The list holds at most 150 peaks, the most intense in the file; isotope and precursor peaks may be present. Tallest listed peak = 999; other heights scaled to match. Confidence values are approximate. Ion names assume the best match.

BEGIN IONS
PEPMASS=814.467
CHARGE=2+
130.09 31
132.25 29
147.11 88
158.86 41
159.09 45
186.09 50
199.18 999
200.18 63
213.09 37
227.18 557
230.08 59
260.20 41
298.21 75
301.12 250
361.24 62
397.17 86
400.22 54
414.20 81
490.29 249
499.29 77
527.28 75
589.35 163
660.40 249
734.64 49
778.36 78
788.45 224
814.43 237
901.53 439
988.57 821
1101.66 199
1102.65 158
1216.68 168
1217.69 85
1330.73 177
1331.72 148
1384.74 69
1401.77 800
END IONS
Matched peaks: 199.18 is a2, 988.57 is y9, 1401.77 is y13, 227.18 is b2, 901.53 is y8, 301.12 is int(AND), 660.40 is y6, 490.29 is y4, 788.45 is y7, 1101.66 is y10, 1330.73 is y12, 1216.68 is y11, 589.35 is y5, 147.11 is y1, 414.20 is int(IAND), 499.29 is a5, 298.21 is b3, 527.28 is b5, 1384.74 is y13-NH3, 200.18 is a2 13C, 361.24 is y3, 230.08 is int(ND), 186.09 is int(AN), 260.20 is y2, 130.09 is y1-NH3
Peptide call: IIANDLSLQAVETIK
Confidence: 99%
Formula: C72H126N18O24
Share of listed intensity explained: 85%
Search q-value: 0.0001
Protein match: tRNA (guanine(26)-N(2))-dimethyltransferase (LOC113493799, A0A7E5VH22)
Residues: 127-141
Protein's organism: Trichoplusia ni
Observed mass: 1626.919 Da

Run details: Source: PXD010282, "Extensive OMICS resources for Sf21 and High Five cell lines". The study covers Spodoptera frugiperda and Trichoplusia ni. Recorded for this sample: strain: High Five; material: cells; extract: tryptic peptides, high pH reversed-phase prefractionated; method: MaxQuant Andromeda peak list, HCD FTMS. The enzyme used for digestion was trypsin. Note that fragments of known charge are reported as if singly charged.